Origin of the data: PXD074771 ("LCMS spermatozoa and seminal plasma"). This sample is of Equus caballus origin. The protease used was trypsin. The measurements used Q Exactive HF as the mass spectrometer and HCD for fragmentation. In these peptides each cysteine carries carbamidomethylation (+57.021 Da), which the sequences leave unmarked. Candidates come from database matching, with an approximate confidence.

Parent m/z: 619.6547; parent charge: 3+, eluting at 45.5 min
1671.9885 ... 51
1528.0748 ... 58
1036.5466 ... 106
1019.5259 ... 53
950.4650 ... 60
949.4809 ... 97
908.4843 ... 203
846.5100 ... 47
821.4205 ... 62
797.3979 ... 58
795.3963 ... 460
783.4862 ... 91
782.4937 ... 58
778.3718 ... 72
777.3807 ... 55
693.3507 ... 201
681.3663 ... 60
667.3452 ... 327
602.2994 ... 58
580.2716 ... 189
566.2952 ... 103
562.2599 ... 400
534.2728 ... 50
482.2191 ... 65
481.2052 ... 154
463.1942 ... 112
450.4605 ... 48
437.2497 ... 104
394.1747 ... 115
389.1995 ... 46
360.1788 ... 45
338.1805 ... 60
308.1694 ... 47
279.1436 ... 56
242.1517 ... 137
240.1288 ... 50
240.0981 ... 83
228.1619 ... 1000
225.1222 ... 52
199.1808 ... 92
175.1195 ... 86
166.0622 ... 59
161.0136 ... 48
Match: [+27.9949]-HLDSVLQQLQTEVYR
How sure: 0.90
Modified residues: formylation on the N-terminus
Formula: C81H129N23O27
Mass error: -0.3 ppm
Share of listed intensity explained: 61%
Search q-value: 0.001
Assignments: 795.40 y6 | 562.26 b5-H2O | 667.35 y5 | 908.48 y7 | 693.35 b6 | 580.27 b5 | 481.21 b4 | 242.15 internal LQ | 394.17 b3 | 463.19 b4-H2O | 1036.55 y8 | 437.25 y3 | 566.30 y4 | 949.48 b8 | 175.12 y1 | 778.37 y6-NH3 | 821.42 b7 | 338.18 y2 | 166.06 b1 | 279.14 b2 | 777.38 y6-H2O | 1019.53 y8-NH3 | 389.20 y6-H2O(2+)